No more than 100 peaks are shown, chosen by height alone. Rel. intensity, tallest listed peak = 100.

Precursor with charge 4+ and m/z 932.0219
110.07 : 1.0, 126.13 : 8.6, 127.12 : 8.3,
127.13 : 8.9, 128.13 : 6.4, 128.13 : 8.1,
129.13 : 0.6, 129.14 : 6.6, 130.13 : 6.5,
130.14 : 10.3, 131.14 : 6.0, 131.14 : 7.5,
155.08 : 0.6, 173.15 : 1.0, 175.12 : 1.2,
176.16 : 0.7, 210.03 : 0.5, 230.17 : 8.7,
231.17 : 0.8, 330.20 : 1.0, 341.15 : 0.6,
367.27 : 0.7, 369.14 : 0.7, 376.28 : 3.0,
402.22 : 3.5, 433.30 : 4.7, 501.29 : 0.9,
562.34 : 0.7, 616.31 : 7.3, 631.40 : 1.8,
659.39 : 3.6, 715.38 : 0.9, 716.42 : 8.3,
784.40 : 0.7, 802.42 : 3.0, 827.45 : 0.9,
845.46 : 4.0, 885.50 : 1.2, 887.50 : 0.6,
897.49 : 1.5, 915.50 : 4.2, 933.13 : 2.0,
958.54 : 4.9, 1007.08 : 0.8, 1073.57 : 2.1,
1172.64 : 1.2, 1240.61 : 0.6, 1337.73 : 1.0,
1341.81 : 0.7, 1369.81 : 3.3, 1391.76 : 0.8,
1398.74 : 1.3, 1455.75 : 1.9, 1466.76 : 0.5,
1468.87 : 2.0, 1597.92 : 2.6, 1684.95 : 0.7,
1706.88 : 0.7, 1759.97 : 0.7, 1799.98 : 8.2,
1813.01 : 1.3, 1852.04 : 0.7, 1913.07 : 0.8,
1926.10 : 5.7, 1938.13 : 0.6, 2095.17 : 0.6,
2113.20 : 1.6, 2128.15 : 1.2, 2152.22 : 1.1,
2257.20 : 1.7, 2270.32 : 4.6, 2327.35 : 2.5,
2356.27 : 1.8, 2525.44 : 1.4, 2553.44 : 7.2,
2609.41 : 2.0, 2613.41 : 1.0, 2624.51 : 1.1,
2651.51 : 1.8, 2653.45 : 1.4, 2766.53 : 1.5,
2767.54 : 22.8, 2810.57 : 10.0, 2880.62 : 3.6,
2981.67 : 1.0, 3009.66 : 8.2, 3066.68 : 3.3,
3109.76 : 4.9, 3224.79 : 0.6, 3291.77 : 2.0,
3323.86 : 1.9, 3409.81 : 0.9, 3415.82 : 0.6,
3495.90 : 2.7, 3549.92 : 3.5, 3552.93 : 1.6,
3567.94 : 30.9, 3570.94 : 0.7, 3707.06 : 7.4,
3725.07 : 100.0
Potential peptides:
1. [TMT6plex]-GDVDVSLPK[TMT6plex]VESDLK[TMT6plex]GPEVDIEGPEGK[TMT6plex] [0.99]
PTMs: a TMT 6/10/11-plex tag on the N-terminus, a TMT 6/10/11-plex tag on K9, a TMT 6/10/11-plex tag on K15 and a TMT 6/10/11-plex tag on K27 | Bonds covered: 23 of 26 | Order taken from the database: G1-D2, P8-K9, P17-E18
Fragment ions: y(1) 376.28, y(2) 433.30, y(3) 562.34, y(4) 659.39, y(4)^2 330.20, y(5) 716.42, y(6) 845.46, y(7) 958.54, y(8) 1073.57, y(9) 1172.64, y(11) 1398.74, y(12) 1455.75, y(13) 1813.01, y(14) 1926.10, y(16) 2128.15, y(17) 2257.20, y(18) 2356.27, y(20) 2810.57, y(23) 3109.76, y(24) 3224.79, y(25) 3323.86, b(2) 402.22, b(3) 501.29, b(4) 616.31, b(5) 715.38, b(6) 802.42, b(7) 915.50, b(9) 1369.81, b(10) 1468.87, b(11) 1597.92, b(12) 1684.95, b(13) 1799.98, b(14) 1913.07, b(15) 2270.32, b(16) 2327.35, b(18) 2553.44, b(20) 2767.54, b(21) 2880.62, b(22) 3009.66, b(23) 3066.68, y(6)-H2O 827.45, b(6)-H2O 784.40, b(7)-H2O 897.49, a(7) 887.50, a(9) 1341.81, a(18) 2525.44, a(22) 2981.67, prec 3725.07, internal GP 155.08, internal GPEG 341.15, tag ion 230.17, tag reporter 126.13, tag reporter 127.12, tag reporter 127.13, tag reporter 128.13, tag reporter 128.13, tag reporter 129.13, tag reporter 129.14, tag reporter 130.13, tag reporter 130.14, tag reporter 131.14, tag reporter 131.14, tag ion+i 231.17

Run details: The biological material was derived from Homo sapiens. Recorded for this sample: material: esophageal biopsy; multiplexed: Barrett's esophagus, paired adjacent normal and non-Barrett's control biopsies. Protein digestion was performed with trypsin. What were the spectra measured on? Q Exactive HF-X. The software merged each recognised isotope cluster into one peak at charge 1.